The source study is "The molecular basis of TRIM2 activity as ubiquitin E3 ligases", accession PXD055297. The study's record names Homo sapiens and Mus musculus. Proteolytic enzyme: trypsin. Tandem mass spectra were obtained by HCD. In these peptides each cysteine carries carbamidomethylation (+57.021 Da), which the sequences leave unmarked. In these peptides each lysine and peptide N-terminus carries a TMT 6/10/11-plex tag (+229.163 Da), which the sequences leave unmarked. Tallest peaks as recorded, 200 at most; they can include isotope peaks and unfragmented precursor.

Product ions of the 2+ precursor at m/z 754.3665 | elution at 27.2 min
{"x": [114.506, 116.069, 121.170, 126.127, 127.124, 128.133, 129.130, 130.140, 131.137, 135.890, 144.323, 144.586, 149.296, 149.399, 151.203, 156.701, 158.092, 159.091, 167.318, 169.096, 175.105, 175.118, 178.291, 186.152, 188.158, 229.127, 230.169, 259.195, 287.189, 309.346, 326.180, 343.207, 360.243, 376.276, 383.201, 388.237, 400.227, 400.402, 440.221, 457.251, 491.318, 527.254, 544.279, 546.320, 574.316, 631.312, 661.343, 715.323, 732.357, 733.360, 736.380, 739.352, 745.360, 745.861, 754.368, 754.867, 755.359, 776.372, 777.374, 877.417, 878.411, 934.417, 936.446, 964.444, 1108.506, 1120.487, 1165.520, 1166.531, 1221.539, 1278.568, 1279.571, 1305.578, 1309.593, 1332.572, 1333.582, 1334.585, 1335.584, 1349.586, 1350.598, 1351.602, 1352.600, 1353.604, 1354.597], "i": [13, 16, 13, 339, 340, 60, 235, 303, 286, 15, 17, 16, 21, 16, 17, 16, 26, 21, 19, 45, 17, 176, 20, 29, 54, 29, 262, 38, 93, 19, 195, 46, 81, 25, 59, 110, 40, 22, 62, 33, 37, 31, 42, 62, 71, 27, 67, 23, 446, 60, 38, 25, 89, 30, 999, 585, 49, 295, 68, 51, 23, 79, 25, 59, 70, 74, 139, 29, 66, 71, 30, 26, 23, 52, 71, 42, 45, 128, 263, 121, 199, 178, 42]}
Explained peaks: 175.118 = y1 +R; 343.207 = y3 +PA; 400.227 = y4 +G; 457.251 = y5 +G; 544.279 = y6 +S; 631.312 = y7 +S; 732.357 = y8 +T; 934.417 = y10 +SD; 1120.487 = y11 +W; 1221.539 = y12 +T; 287.189 = b1 +G; 388.237 = b2 +T; 574.316 = b3 +W; 661.343 = b4 +S; 776.372 = b5 +D; 877.417 = b6 +T; 964.444 = b7 +S; 1108.506 = b9 +SG; 1165.520 = b10 +G; 158.092 = y1-NH3; 229.127 = y2-NH3; 326.180 = y3-NH3; 383.201 = y4-NH3; 440.221 = y5-NH3; 527.254 = y6-NH3; 715.323 = y8-NH3; 259.195 = a1; 360.243 = a2; 546.320 = a3; 745.360 = precursor-H2O^2+; 754.368 = precursor^2+; 169.096 = PA internal; 159.091 = imm. W; 230.169 = intact tag; 126.127 = tag reporter; 127.124 = tag reporter; 128.133 = tag reporter; 129.130 = tag reporter; 130.140 = tag reporter; 131.137 = tag reporter; 733.360 = y8 isotope; 745.861 = precursor-H2O^2+ isotope; 754.867 = precursor^2+ isotope; 777.374 = b5 isotope; 1166.531 = b10 isotope
Candidate: GTWSDTSSGGPAR
Conf.: 99%
Modified residues: only the fixed ones | Calculated mass: 1506.7266 Da | Error: -5.4 ppm | Backbone bonds with an ion: 11 of 12 | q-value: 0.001 | Specificity: one end was not made by the enzyme